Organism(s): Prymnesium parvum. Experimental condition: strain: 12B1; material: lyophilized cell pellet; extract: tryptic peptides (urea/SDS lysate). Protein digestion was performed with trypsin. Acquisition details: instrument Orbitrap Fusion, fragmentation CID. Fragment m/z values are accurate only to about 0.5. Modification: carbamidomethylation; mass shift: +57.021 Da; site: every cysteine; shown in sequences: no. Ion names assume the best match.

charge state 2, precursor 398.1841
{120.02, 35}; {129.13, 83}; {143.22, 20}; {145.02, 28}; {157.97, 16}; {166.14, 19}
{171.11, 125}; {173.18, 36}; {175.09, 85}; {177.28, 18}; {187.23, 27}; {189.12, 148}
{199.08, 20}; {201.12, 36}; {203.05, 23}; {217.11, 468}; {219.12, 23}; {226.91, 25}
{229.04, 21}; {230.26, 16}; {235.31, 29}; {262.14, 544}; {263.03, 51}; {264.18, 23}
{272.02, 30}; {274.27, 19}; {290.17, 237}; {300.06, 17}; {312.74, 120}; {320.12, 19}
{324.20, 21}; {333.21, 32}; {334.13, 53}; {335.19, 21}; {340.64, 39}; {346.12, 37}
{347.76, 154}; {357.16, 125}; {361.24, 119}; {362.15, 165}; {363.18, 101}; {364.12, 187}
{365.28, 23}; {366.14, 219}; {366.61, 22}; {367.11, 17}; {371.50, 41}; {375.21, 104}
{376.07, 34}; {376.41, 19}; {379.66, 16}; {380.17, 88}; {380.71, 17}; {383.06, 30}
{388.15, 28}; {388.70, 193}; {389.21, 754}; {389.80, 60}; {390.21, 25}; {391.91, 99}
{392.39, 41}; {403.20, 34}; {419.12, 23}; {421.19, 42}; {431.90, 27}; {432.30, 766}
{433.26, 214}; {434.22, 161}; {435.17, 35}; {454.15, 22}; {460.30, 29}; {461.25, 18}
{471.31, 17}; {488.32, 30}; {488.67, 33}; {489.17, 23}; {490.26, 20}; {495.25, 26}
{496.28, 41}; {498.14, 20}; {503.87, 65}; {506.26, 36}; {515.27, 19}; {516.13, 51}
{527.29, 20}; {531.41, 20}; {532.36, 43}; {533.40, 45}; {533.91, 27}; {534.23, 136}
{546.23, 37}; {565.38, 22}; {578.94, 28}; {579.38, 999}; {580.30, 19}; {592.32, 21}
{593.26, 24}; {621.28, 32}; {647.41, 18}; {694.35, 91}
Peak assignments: y1 = 175.09; y2 = 262.14; y3 = 375.21; y4 = 432.30; y5 = 579.38; y5^2+ = 290.17; y6 = 694.35; y6^2+ = 347.76; b2 = 217.11; b3 = 364.12; b4 = 421.19; b5 = 534.23; b6 = 621.28; y3-H2O = 357.16; b3-H2O = 346.12; b4-H2O = 403.20; a2 = 189.12; p-H2O^2+ = 389.21; b3 isotope = 365.28; y3 isotope = 376.07; y4 isotope = 433.26; y5 isotope = 580.30
Top hit: TDM[Oxidation]GISR (0.99)
Mods: oxidation on M3
Share of listed intensity explained: 61%
Protein's organism: Prymnesium parvum
Observed mass: 794.354 Da